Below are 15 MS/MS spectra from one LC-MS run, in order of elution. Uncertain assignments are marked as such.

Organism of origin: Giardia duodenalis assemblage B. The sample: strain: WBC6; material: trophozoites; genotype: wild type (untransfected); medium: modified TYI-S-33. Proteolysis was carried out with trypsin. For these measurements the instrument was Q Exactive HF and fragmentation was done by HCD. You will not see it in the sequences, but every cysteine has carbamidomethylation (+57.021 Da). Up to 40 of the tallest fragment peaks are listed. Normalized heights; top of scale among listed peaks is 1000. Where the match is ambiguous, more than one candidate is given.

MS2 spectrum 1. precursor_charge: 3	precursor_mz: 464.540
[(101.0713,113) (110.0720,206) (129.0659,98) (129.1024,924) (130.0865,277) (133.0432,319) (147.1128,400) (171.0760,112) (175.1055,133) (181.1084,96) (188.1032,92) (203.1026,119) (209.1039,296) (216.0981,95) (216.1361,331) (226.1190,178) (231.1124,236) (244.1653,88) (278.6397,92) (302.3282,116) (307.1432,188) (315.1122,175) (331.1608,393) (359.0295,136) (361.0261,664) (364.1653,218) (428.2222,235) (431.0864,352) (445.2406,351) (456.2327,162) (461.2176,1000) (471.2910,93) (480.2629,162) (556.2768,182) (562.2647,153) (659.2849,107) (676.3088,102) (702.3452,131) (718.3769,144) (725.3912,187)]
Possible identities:
* KSDPQCNTPGCK (prob. 0.99)
Intensity explained: 59%; Backbone bonds with an ion: 9 of 11; Precursor neutral mass: 1390.598 Da; Residues whose order the peaks leave open: K1-S2, P4-Q5
Fragment matches: Imm-Q 101.0713, y1-H2O 129.1024, y1-NH3 130.0865, Imm-C(cam) 133.0432, y1 147.1128, int. NT-CO 188.1032, int. NT 216.0981, b2 216.1361, int. PQ 226.1190, y4^2 231.1124, b5^2 278.6397, y2 307.1432, int. PGC 315.1122, b3 331.1608, y3 364.1653, y4 461.2176, b5 556.2768, y5 562.2647, y6-NH3 659.2849, y6 676.3088

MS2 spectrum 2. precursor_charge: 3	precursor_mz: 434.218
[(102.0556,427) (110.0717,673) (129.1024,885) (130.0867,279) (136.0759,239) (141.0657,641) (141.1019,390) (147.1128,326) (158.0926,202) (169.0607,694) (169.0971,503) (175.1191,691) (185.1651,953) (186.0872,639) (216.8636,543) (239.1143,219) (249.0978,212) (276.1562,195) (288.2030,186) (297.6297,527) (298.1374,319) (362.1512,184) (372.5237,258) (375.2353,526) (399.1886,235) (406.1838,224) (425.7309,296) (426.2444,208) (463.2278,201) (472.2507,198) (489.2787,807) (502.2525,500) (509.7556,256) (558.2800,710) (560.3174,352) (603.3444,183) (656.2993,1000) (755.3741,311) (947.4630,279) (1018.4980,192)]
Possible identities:
* ANPAETSKPEEK (prob. 0.99)
Intensity explained: 38%; Backbone bonds with an ion: 6 of 11; Precursor neutral mass: 1299.632 Da; Residues whose order the peaks leave open: A1-N2, E5-K8, P9-E10
Fragment matches: Imm-E 102.0556, y1-H2O 129.1024, y1-NH3 130.0867, y1 147.1128, a2 158.0926, b2-NH3 169.0607, b2 186.0872, y2 276.1562, int. PAE 298.1374, y10^3 372.5237, int. PAET 399.1886, y4 502.2525, y9^2 509.7556, y10^2 558.2800, y8 947.4630, y9 1018.4980

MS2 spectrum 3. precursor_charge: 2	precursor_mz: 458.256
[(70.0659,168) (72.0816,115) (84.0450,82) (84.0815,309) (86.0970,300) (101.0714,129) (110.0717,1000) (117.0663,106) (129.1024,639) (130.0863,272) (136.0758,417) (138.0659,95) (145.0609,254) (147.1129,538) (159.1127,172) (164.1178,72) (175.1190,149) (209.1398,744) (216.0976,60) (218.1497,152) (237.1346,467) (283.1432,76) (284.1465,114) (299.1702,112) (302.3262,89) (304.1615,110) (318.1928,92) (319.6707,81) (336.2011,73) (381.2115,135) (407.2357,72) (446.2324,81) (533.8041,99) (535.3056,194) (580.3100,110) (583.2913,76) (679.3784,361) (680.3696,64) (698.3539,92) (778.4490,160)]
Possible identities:
* HVVAQYAK (prob. 0.99)
Intensity explained: 74%; Backbone bonds with an ion: 7 of 7; Protein match: Axoneme central apparatus protein (QR46_0769, A0A132NYU0); Protein positions: 432-439; Organism: Giardia duodenalis; Precursor neutral mass: 914.497 Da; Residues whose order the peaks leave open: none
Fragment matches: Imm-V 72.0816, Imm-Q-NH3 84.0450, Imm-K-NH3 84.0815, Imm-Q 101.0714, Imm-H 110.0717, y1-H2O 129.1024, y1-NH3 130.0863, Imm-Y 136.0758, y1 147.1129, a2 209.1398, y2 218.1497, b2 237.1346, int. VAQ 299.1702, b3-H2O 318.1928, b3 336.2011, y3 381.2115, b4 407.2357, b5 535.3056, y5 580.3100, y6 679.3784, b6 698.3539, y7 778.4490

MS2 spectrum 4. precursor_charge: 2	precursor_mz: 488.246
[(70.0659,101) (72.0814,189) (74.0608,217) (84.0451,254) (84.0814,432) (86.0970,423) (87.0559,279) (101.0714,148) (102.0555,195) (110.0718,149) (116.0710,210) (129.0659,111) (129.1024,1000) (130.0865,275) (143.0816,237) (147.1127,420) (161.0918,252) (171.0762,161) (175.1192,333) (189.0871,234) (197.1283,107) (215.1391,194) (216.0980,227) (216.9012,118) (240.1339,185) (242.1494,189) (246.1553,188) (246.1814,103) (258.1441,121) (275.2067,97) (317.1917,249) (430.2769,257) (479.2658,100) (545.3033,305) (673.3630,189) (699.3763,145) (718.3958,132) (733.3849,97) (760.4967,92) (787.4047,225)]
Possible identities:
* STNQDLAAR (prob. 0.99)
Intensity explained: 42%; Backbone bonds with an ion: 7 of 8; Precursor neutral mass: 974.477 Da; Residues whose order the peaks leave open: S1-T2
Fragment matches: Imm-T 74.0608, Imm-Q-NH3 84.0451, Imm-L/I 86.0970, Imm-N 87.0559, Imm-Q 101.0714, a2 161.0918, b2-H2O 171.0762, y1 175.1192, b2 189.0871, y2 246.1553, y3 317.1917, y4 430.2769, y5 545.3033, y6 673.3630, y7 787.4047

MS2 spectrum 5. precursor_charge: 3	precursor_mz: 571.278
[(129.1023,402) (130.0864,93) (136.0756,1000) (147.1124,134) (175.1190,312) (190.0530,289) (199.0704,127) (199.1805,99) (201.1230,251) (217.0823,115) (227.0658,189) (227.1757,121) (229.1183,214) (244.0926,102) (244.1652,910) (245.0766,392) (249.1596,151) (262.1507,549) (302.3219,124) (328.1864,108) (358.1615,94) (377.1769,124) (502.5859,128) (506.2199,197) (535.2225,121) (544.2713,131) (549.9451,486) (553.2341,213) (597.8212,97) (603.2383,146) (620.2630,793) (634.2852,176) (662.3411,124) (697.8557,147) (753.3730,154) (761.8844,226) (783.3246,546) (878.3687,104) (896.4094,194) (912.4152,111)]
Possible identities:
* (+42.01)-M(+15.99)QAESAPRPERPER (prob. 0.90)
Intensity explained: 18%; Backbone bonds with an ion: 5 of 13; Precursor neutral mass: 1710.812 Da; Residues whose order the peaks leave open: S5-E13
Fragment matches: y1 175.1190, b1 190.0530, p-CH4SO^3 549.9451, y10^2 597.8212, y11^2 662.3411, y12^2 697.8557, y13-NH3^2 753.3730, y13^2 761.8844
Likely co-fragmented peptide: EDLYNEDSR (2+), giving b2 245.0766, y2 262.1507, b3 358.1615, y3 377.1769, y4 506.2199, y5 620.2630, y6 783.3246, y7 896.4094

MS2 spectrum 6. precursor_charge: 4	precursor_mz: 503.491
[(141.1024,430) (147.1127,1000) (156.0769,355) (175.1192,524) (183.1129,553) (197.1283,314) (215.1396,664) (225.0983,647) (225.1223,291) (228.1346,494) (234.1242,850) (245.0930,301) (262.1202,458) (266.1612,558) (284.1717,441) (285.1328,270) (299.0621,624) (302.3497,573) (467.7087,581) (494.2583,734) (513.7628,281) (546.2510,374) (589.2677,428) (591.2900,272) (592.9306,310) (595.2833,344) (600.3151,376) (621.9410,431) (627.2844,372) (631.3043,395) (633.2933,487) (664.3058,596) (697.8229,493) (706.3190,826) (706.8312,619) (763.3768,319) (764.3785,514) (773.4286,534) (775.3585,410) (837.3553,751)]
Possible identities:
* INFSHGNTDDHTQIFHK (prob. 0.99)
Intensity explained: 29%; Backbone bonds with an ion: 8 of 16; Precursor neutral mass: 2009.935 Da; Residues whose order the peaks leave open: G6-H11, T12-F15
Fragment matches: y1 147.1127, b2 228.1346, y2-H2O 266.1612, y2 284.1717, y14^3 546.2510, y15^3 595.2833, y16^3 633.2933, y12-H2O^2 697.8229, y12^2 706.8312, y6 773.4286, y13^2 775.3585

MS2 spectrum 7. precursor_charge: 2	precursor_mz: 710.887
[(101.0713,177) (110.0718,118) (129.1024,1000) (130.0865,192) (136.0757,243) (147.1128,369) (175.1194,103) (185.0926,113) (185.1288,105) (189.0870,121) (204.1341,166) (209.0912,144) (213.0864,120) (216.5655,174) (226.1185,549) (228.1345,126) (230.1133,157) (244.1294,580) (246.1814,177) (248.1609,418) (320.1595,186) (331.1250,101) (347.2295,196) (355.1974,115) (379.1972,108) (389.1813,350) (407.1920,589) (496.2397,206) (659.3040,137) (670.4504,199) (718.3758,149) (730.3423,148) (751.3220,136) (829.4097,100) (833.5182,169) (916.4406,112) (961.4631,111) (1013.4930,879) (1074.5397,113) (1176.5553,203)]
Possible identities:
* SDQEKYPLIVTK (prob. 0.99)
Intensity explained: 36%; Backbone bonds with an ion: 7 of 11; Precursor neutral mass: 1419.759 Da; Residues whose order the peaks leave open: S1-Q3, E4-K5, P7-L8
Fragment matches: Imm-Q 101.0713, y1-H2O 129.1024, y1-NH3 130.0865, Imm-Y 136.0757, y1 147.1128, y2 248.1609, b3 331.1250, y3 347.2295, y6 670.4504, b6 751.3220, y7 833.5182, b8 961.4631, b9 1074.5397
Likely co-fragmented peptide: DKYPSVAYYEGK (2+), giving y2 204.1341, b2 244.1294, b3 407.1920, y4 496.2397, y5 659.3040, y6 730.3423, y7 829.4097, y8 916.4406, y9 1013.4930, y10 1176.5553

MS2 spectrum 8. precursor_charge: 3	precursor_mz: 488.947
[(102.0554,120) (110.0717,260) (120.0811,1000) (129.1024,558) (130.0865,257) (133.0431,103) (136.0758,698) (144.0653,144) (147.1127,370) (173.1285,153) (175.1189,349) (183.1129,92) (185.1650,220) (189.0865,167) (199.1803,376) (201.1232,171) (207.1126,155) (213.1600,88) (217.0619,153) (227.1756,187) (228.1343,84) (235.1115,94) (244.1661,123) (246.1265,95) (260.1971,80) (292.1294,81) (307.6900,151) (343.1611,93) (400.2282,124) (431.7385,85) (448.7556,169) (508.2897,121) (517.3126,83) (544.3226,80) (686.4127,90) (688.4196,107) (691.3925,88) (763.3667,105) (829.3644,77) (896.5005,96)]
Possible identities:
* LLVQDPHMVTALK (prob. 0.90)
Intensity explained: 34%; Backbone bonds with an ion: 5 of 12; Precursor neutral mass: 1463.819 Da; Residues whose order the peaks leave open: V3-D5, H7-A11
Fragment matches: Imm-H 110.0717, y1-H2O 129.1024, y1-NH3 130.0865, y1 147.1127, a2 199.1803, b2 227.1756, y2 260.1971, int. VQD 343.1611, y7^2 400.2282, y8^2 448.7556, y8 896.5005

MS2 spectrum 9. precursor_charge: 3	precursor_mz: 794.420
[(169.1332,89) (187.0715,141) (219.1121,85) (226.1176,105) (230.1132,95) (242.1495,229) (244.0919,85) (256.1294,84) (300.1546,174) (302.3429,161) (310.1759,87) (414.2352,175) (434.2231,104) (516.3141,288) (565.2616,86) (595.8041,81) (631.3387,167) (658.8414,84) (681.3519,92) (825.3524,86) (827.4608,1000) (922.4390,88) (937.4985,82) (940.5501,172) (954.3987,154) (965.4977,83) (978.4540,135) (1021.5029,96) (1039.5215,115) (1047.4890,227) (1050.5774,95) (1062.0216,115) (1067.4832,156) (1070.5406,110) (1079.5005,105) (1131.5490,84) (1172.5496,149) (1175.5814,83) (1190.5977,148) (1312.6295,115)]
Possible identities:
* EGLMTTVHAVTATQLPVDGPSKK selected as M+1 (prob. 0.90)
Intensity explained: 47%; Backbone bonds with an ion: 7 of 22; Precursor neutral mass: 2380.238 Da (M+1 peak); Residues whose order the peaks leave open: E1-G2, M4-V10, T11-Q14, P16-V17, G19-K23
Fragment matches: b2 187.0715, int. TQ 230.1132, int. QL 242.1495, b3 300.1546, y8^2 414.2352, y5 516.3141, y6 631.3387, y8 827.4608, b9-H2O 922.4390, y9 940.5501, b10-H2O 1021.5029, b10 1039.5215

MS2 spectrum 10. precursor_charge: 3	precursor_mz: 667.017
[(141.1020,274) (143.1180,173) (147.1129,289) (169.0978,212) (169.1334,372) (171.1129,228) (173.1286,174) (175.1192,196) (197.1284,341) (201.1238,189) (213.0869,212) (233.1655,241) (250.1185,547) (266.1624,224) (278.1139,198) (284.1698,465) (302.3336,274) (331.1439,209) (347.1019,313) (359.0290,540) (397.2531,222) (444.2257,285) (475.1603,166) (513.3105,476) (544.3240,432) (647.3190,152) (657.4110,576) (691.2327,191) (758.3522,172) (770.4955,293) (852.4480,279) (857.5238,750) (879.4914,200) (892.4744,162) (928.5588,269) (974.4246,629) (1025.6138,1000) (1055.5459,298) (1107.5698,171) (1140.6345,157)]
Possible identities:
* IGICGEQTDPASILFLHK (prob. 0.99)
Intensity explained: 67%; Backbone bonds with an ion: 13 of 17; Protein match: Pyruvate, phosphate dikinase (QR46_0698, A0A132NZX6); Protein positions: 836-853; Organism: Giardia duodenalis; Precursor neutral mass: 1998.029 Da; Residues whose order the peaks leave open: I1-G2, I3-C4, G5-Q7
Fragment matches: int. PA-CO 141.1020, a2 143.1180, y1 147.1129, int. PA 169.0978, b2 171.1129, int. SI-CO 173.1286, int. SI 201.1238, int. DP 213.0869, y2-H2O 266.1624, y2 284.1698, int. GIC 331.1439, int. CGE 347.1019, y3 397.2531, b4 444.2257, int. CGEQ 475.1603, y9^2 513.3105, y4 544.3240, y5 657.4110, b7 758.3522, y6 770.4955, y7 857.5238, y8 928.5588, b9 974.4246, y9 1025.6138, y10 1140.6345

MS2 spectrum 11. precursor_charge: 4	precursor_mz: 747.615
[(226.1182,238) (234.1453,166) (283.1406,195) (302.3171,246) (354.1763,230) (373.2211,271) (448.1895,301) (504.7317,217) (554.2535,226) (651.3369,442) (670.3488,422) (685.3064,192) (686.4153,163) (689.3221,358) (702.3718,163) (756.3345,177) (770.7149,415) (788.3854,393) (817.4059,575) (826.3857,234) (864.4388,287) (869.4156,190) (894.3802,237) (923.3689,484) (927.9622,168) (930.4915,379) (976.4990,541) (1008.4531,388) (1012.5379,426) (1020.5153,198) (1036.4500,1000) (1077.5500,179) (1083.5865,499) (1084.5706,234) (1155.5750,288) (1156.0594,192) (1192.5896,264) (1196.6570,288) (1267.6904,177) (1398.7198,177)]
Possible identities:
* AACSDDRFLPGAGAAEMALATQLHDLASK (prob. 0.90)
Intensity explained: 48%; Backbone bonds with an ion: 10 of 28; Precursor neutral mass: 2986.431 Da; Residues whose order the peaks leave open: A1-F8, G11-E16, T21-L23, H24-A27, S28-K29
Fragment matches: int. PGA 226.1182, y2 234.1453, int. PGAG 283.1406, int. PGAGA 354.1763, y20^3 651.3369, y6 670.3488, b8 923.3689, y19^2 927.9622, y20^2 976.4990, a9 1008.4531, y9 1012.5379, b9 1036.4500, y10 1083.5865, y11 1196.6570, y12 1267.6904, y13 1398.7198

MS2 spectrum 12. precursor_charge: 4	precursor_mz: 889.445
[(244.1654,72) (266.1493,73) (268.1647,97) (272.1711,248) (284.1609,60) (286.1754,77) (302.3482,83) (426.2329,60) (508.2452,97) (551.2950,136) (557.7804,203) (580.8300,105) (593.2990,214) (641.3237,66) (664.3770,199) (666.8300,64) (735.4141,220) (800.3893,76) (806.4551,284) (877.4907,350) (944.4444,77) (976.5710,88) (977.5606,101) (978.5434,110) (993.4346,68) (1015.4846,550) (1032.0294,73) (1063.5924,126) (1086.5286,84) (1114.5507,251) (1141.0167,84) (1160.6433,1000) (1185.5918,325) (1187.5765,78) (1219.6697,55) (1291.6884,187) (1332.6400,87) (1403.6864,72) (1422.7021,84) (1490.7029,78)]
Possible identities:
* VALHTYDSGAVAFASPTLNNTMM(+15.99)PSIAAALNYVK (prob. 0.35)
* VALHTYDSGAVAFASPTLNNTM(+15.99)MPSIAAALNYVK (prob. 0.25)
The site of the modification is ambiguous.
Precursor neutral mass: 3553.751 Da
Fragment matches (best match): int. PTLN 426.2329, b10^2 508.2452, b11^2 557.7804, b12^2 593.2990, int. PTLNNT 641.3237, b13^2 666.8300, b7 800.3893, b9 944.4444, b10 1015.4846, b11 1114.5507, b12 1185.5918, b13 1332.6400, b14 1403.6864, b15 1490.7029

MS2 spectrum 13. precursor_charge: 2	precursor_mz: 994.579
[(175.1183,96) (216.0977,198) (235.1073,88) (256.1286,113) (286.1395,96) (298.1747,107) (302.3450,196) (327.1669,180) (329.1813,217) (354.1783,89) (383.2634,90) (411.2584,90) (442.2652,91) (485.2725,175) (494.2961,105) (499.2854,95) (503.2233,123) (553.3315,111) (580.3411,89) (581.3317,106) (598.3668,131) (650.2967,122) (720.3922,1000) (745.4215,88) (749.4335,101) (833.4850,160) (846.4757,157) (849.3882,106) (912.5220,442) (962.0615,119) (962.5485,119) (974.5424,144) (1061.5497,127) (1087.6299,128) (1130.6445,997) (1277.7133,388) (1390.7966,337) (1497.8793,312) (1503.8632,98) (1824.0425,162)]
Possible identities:
* VGISQILFPTVIPESFLK (prob. 0.90)
Intensity explained: 56%; Backbone bonds with an ion: 7 of 17; Precursor neutral mass: 1987.143 Da; Residues whose order the peaks leave open: V1-Q5, P9-V11, P13-E14, S15-K18
Fragment matches: int. SQ 216.0977, int. SF 235.1073, int. PTV 298.1747, int. ISQ 329.1813, int. PTVI 411.2584, int. ISQI 442.2652, b5 485.2725, y4 494.2961, b6-H2O 580.3411, b6-NH3 581.3317, y6 720.3922, y7 833.4850, y10 1130.6445, y11 1277.7133, y12 1390.7966, b17-H2O 1824.0425

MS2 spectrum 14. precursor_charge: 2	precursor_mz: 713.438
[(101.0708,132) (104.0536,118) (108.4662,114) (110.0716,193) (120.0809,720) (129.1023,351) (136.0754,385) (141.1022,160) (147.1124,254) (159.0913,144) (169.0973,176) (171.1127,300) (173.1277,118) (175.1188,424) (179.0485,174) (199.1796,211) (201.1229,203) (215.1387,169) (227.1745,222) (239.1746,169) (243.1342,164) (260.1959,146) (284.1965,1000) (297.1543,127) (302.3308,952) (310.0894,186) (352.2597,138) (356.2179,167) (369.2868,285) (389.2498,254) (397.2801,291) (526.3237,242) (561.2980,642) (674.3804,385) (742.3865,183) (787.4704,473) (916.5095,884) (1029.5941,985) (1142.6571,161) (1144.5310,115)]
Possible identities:
* IGLILELLGDTLR (prob. 0.99)
Intensity explained: 55%; Backbone bonds with an ion: 9 of 12; Precursor neutral mass: 1424.861 Da; Residues whose order the peaks leave open: I1-G2, G9-D10, T11-L12
Fragment matches: b2 171.1127, y1 175.1188, int. LI-CO 199.1796, int. TL 215.1387, int. LI 227.1745, int. LE 243.1342, b3 284.1965, int. ILE 356.2179, a4 369.2868, y3 389.2498, b4 397.2801, y5 561.2980, y6 674.3804, y7 787.4704, y8 916.5095, y9 1029.5941

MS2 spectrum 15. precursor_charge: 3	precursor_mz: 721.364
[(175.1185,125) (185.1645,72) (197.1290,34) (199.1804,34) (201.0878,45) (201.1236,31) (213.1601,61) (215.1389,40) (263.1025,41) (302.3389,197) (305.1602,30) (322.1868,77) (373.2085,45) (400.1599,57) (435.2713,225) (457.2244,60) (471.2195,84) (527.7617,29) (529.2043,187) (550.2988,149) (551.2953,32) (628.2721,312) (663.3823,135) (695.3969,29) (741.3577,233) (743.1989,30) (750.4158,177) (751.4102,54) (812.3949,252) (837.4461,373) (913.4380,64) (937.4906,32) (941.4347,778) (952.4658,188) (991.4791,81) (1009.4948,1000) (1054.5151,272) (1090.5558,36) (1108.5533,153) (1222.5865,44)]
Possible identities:
* DFHEVLAELVGDSSLDLFR (prob. 0.99)
Intensity explained: 89%; Backbone bonds with an ion: 17 of 18; Protein match: Viral A-type inclusion protein repeat protein/ Coiled-coil protein (QR46_3994, A0A132NPU0); Protein positions: 33-51; Organism: Giardia duodenalis; Precursor neutral mass: 2161.070 Da; Residues whose order the peaks leave open: D1-F2
Fragment matches: y1 175.1185, int. VL-CO 185.1645, int. AE 201.0878, int. SL 201.1236, int. VL 213.1601, b2 263.1025, y2-NH3 305.1602, y2 322.1868, b3 400.1599, y3 435.2713, b8^2 471.2195, b9^2 527.7617, b4 529.2043, y4 550.2988, b5 628.2721, y5 663.3823, b6 741.3577, y6 750.4158, b7 812.3949, y7 837.4461, a8 913.4380, b8 941.4347, y8 952.4658, y9-H2O 991.4791, y9 1009.4948, b9 1054.5151, y10-H2O 1090.5558, y10 1108.5533